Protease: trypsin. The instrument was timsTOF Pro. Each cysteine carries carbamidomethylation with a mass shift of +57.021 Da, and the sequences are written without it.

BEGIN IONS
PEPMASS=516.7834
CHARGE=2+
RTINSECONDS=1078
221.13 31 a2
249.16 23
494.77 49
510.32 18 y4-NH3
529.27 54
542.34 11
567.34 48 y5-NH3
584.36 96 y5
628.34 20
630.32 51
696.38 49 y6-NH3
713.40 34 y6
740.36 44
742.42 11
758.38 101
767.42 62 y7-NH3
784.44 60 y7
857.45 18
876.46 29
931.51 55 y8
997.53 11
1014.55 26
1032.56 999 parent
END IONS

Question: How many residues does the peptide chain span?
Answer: Residue count: 9.

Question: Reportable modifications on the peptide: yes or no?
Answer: Negative.

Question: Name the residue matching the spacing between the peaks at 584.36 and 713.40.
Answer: The gap comes to 129.04. The residue that fits is glutamate (E), residue mass 129.04.

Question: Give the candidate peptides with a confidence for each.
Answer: TFAEGPVRR (0.99)